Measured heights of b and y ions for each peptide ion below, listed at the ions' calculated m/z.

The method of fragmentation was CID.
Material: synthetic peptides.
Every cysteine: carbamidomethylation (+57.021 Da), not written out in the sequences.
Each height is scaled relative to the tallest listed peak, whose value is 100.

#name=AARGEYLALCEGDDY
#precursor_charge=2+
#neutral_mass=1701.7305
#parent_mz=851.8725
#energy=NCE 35
# mz, intensity, ion
1560.663, 1, y13
1521.664, 1, b14
1406.637, 4, b13
1404.562, 2, y12
1347.541, 1, y11
1291.610, 4, b12
1234.589, 22, b11
1218.498, 6, y10
1105.546, 28, b10
1055.435, 10, y9
945.515, 100, b9
942.351, 31, y8
871.314, 34, y7
832.431, 54, b8
816.354, 1, y14++
780.835, 2, y13++
761.394, 87, b7
761.336, 87, b14++
758.230, 75, y6
703.822, 7, b13++
648.310, 14, b6
646.309, 2, b12++
617.798, 2, b11++
598.199, 14, y5
553.277, 1, b10++
485.247, 7, b5
473.261, 1, b9++
469.157, 4, y4
412.135, 1, y3
381.201, 1, b7++
356.204, 1, b4
299.183, 2, b3
297.108, 3, y2

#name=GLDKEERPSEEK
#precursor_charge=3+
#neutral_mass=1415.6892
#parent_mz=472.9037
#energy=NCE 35
# mz, intensity, ion
1003.469, 2, y8
925.474, 1, b8
874.427, 2, y7
828.421, 4, b7
745.384, 1, y6
680.341, 1, y11++
672.320, 4, b6
635.799, 57, b11++
623.799, 58, y10++
589.283, 11, y5
571.278, 100, b10++
566.286, 27, y9++
543.277, 27, b5
506.757, 5, b9++
502.238, 19, y8++
492.230, 1, y4
463.241, 2, b8++
437.717, 58, y7++
414.714, 18, b7++
405.198, 1, y3
373.196, 10, y6++
295.145, 1, y5++
286.140, 7, b3
276.155, 38, y2
272.142, 1, b5++
246.619, 1, y4++
203.103, 1, y3++
171.113, 8, b2
147.113, 4, y1

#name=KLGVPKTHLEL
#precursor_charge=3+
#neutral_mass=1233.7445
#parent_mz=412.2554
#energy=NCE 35
# mz, intensity, ion
993.573, 1, y9
974.615, 1, b9
936.551, 1, y8
861.531, 1, b8
837.483, 6, y7
740.430, 1, y6
724.472, 1, b7
623.424, 1, b6
612.335, 5, y5
553.832, 66, y10++
552.332, 100, b10++
511.287, 2, y4
497.290, 15, y9++
495.329, 2, b5
487.811, 41, b9++
468.779, 1, y8++
431.269, 21, b8++
419.245, 10, y7++
398.276, 16, b4
374.229, 12, y3
362.739, 81, b7++
312.216, 1, b6++
299.208, 1, b3
261.145, 5, y2
248.168, 1, b5++
242.186, 3, b2
150.108, 1, b3++
132.102, 11, y1

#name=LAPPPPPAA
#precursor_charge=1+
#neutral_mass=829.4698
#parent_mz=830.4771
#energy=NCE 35
# mz, intensity, ion
741.429, 1, b8
717.393, 1, y8
670.392, 1, b7
646.356, 100, y7
573.340, 1, b6
549.303, 2, y6
476.287, 1, b5
452.250, 10, y5
379.234, 1, b4
355.198, 1, y4
258.145, 1, y3

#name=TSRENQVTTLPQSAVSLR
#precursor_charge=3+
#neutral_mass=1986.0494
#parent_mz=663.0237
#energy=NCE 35
# mz, intensity, ion
1172.663, 2, y11
1130.580, 13, b10
1071.616, 3, y10
1017.496, 3, b9
970.568, 2, y9
943.508, 1, y17++
916.448, 3, b8
906.976, 1, b17++
899.992, 1, y16++
857.484, 100, y8
850.434, 3, b16++
815.401, 3, b7
806.918, 8, b15++
760.431, 3, y7
757.420, 5, y14++
757.384, 5, b14++
721.865, 3, b13++
716.332, 2, b6
700.399, 1, y13++
678.349, 1, b12++
636.370, 1, y12++
632.373, 6, y6
614.320, 2, b11++
586.835, 3, y11++
565.794, 31, b10++
545.341, 4, y5
536.311, 2, y10++
509.252, 8, b9++
485.788, 4, y9++
474.303, 7, y4
474.231, 7, b4
458.728, 2, b8++
429.246, 36, y8++
408.204, 2, b7++
375.235, 6, y3
358.670, 1, b6++
345.188, 1, b3
294.640, 1, b5++
288.203, 1, y2
273.174, 1, y5++
237.619, 1, b4++

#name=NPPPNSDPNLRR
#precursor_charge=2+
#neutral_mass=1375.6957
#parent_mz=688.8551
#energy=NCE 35
# mz, intensity, ion
1202.591, 4, b11
1165.607, 3, y10
1068.554, 3, y9
1046.490, 1, b10
971.502, 1, y8
933.406, 1, b9
857.459, 5, y7
819.363, 1, b8
770.427, 1, y6
722.310, 45, b7
655.400, 100, y5
631.834, 12, y11++
607.283, 1, b6
601.799, 3, b11++
583.307, 60, y10++
558.347, 4, y4
534.781, 1, y9++
520.251, 1, b5
486.254, 1, y8++
444.304, 1, y3
429.233, 1, y7++
406.208, 2, b4
331.220, 1, y2
309.156, 2, b3
212.103, 1, b2

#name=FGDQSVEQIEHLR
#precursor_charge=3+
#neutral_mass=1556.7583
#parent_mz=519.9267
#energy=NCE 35
# mz, intensity, ion
1238.649, 1, y10
1133.511, 1, b10
1110.590, 1, y9
1023.558, 1, y8
1004.468, 1, b9
924.490, 3, y7
891.384, 3, b8
795.447, 3, y6
763.326, 1, b7
705.852, 100, y12++
692.331, 1, b12++
677.341, 40, y11++
667.389, 6, y5
635.789, 1, b11++
634.283, 2, b6
619.828, 18, y10++
555.799, 26, y9++
554.305, 12, y4
535.215, 1, b5
512.283, 9, y8++
462.749, 8, y7++
448.183, 4, b4
425.262, 6, y3
398.227, 3, y6++
334.198, 1, y5++
320.124, 7, b3
288.203, 2, y2
277.656, 1, y4++
213.135, 1, y3++
205.097, 7, b2
175.119, 1, y1

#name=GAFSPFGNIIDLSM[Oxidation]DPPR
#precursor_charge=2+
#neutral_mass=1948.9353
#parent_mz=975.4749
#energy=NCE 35
# mz, intensity, ion
1775.831, 1, b17
1678.778, 1, b16
1674.816, 2, y15
1587.784, 24, y14
1581.725, 46, b15
1490.731, 5, y13
1466.698, 4, b14
1343.662, 18, y12
1319.663, 4, b13
1286.641, 11, y11
1232.631, 20, b12
1172.598, 17, y10
1119.547, 16, b11
1059.514, 64, y9
1004.520, 15, b10
946.430, 64, y8
911.446, 15, y16++
891.436, 17, b9
837.911, 56, y15++
831.403, 31, y7
794.395, 100, y14++
778.352, 3, b8
718.319, 56, y6
672.335, 1, y12++
664.309, 4, b7
631.287, 10, y5
607.287, 5, b6
586.803, 1, y10++
530.261, 1, y9++
484.251, 6, y4
460.219, 2, b5
369.224, 82, y3
363.166, 3, b4
276.134, 1, b3
272.172, 1, y2

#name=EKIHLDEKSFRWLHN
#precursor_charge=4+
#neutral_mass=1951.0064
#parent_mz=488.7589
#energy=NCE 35
# mz, intensity, ion
993.536, 1, b8
959.485, 1, y7
911.989, 1, y14++
872.453, 1, y6
865.441, 1, b7
841.954, 1, b13++
791.400, 1, y12++
785.412, 1, b12++
736.399, 3, b6
725.384, 2, y5
722.870, 4, y11++
692.373, 1, b11++
666.328, 12, y10++
621.372, 2, b5
614.322, 1, b10++
608.815, 9, y9++
608.329, 9, y14+++
607.325, 10, b14+++
569.283, 3, y4
565.630, 27, y13+++
561.639, 1, b13+++
544.293, 5, y8++
540.788, 1, b9++
527.936, 22, y12+++
523.944, 1, b12+++
508.288, 1, b4
497.272, 1, b8++
482.249, 10, y11+++
480.246, 100, y7++
444.555, 8, y10+++
436.730, 2, y6++
433.224, 2, b7++
409.884, 1, b10+++
406.212, 62, y9+++
383.204, 2, y3
371.229, 1, b3
368.703, 2, b6++
363.198, 3, y8+++
363.196, 3, y5++
360.861, 1, b9+++
331.850, 1, b8+++
320.500, 1, y7+++
311.190, 1, b5++
289.152, 1, b7+++
285.145, 1, y4++
270.120, 2, y2
258.145, 1, b2
246.138, 1, b6+++
242.466, 1, y5+++
207.795, 1, b5+++
192.106, 1, y3++
186.118, 1, b3++
170.101, 1, b4+++

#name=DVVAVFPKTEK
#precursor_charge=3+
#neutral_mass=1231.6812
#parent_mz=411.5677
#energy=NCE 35
# mz, intensity, ion
1117.662, 1, y10
957.540, 1, b9
919.525, 1, y8
856.493, 1, b8
848.488, 1, y7
749.419, 1, y6
728.398, 1, b7
631.345, 1, b6
602.351, 1, y5
559.334, 1, y10++
509.800, 100, y9++
505.298, 1, y4
484.277, 1, b5
479.274, 1, b9++
460.266, 14, y8++
428.750, 1, b8++
424.747, 3, y7++
385.208, 1, b4
377.203, 1, y3
375.213, 2, y6++
314.171, 2, b3
301.679, 1, y5++
276.155, 1, y2
253.153, 1, y4++
215.103, 11, b2
189.105, 1, y3++
147.113, 1, y1

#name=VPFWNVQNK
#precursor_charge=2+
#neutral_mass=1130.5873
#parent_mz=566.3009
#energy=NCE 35
# mz, intensity, ion
1032.526, 4, y8
985.489, 1, b8
935.473, 20, y7
871.446, 3, b7
788.405, 17, y6
743.388, 3, b6
644.319, 3, b5
602.326, 13, y5
530.276, 3, b4
516.767, 100, y8++
488.283, 4, y4
468.240, 9, y7++
394.706, 1, y6++
389.214, 2, y3
344.197, 2, b3
261.156, 3, y2
197.128, 3, b2

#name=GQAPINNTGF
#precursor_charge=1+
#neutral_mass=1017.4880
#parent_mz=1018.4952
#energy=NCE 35
# mz, intensity, ion
961.474, 1, y9
853.416, 8, b9
833.415, 37, y8
796.395, 10, b8
762.378, 100, y7
695.347, 4, b7
665.325, 1, y6
581.304, 1, b6
552.241, 8, y5
467.261, 1, b5
438.198, 1, y4
354.177, 1, b4